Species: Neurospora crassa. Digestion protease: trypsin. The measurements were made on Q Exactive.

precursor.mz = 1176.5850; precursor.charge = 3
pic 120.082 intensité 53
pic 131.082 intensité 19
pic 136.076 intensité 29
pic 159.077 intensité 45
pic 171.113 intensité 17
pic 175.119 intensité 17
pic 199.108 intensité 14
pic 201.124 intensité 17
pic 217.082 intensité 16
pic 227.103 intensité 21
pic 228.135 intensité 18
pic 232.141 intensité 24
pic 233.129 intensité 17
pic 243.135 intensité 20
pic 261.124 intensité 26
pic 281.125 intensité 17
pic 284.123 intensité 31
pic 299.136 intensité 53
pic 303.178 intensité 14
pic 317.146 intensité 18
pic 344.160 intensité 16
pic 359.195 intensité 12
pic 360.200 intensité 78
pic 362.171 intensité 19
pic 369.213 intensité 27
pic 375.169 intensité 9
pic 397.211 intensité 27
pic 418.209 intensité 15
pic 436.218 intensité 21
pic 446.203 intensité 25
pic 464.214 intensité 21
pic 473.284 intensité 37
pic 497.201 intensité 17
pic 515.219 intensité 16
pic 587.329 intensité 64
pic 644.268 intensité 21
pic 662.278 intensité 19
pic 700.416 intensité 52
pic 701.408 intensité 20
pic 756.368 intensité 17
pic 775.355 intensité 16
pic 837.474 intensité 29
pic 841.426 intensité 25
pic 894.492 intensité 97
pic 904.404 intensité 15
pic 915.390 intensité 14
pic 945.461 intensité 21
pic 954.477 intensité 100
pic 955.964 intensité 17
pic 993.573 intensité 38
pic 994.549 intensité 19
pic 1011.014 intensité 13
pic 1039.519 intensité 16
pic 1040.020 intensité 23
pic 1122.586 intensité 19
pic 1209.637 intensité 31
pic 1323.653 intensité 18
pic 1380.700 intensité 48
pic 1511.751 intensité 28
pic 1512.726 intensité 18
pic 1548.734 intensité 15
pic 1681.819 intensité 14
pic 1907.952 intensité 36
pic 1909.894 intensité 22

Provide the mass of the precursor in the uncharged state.
(m/z − 1.00728) × 3 = 3526.733 Da.

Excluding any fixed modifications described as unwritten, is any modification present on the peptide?
No modification to report.

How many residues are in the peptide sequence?
Its length is 36 residues.

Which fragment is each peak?
175.119 = y1 +R; 232.141 = y2 +G; 303.178 = y3 +A; 360.200 = y4 +G; 473.284 = y5 +I; 587.329 = y6 +N; 700.416 = y7 +L; 837.474 = y8 +H; 894.492 = y9 +G; 993.573 = y10 +V; 1209.637 = y12 +SE; 1380.700 = y14 +GN; 1511.751 = y15 +M; 756.368 = y15++; 841.426 = y17++ +GL; 1907.952 = y19 +PE; 954.477 = y19++; 1011.014 = y20++ +L; 1039.519 = y21++ +G; 159.077 = b2 +SA; 317.146 = b4 +TG; 464.214 = b5 +F; 945.461 = y19-H2O++; 299.136 = b4-H2O; 446.203 = b5-H2O; 662.278 = b7-H2O; 775.355 = b8-H2O; 904.404 = b9-H2O; 131.082 = a2; 436.218 = a5; 171.113 = internal-AV; 199.108 = internal-PE-CO; 201.124 = internal-SL; 217.082 = internal-SE; 227.103 = internal-PE; 228.135 = internal-LN; 243.135 = internal-EL; 284.123 = internal-PEG; 359.195 = internal-ASSL; 397.211 = internal-GLPE; 120.082 = F immonium; 1040.020 = y21++ M+1

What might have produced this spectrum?
SATGFSELEASSLAVGLPEGLMGNSEVGHLNIGAGR
Confidence: 99%

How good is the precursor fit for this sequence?
The deviation from the calculated m/z of 1176.5860 is -0.9 ppm.

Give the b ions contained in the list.
b2, b4 and b5.

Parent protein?
2,3-bisphosphoglycerate-independent phosphoglycerate mutase (emp-6, Q7S5B2), residues 43 to 78.

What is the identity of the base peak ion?
At m/z 954.477: y19++, corresponding to the last 19 residues (PEGLMGNSEVGHLNIGAGR), charge 2+.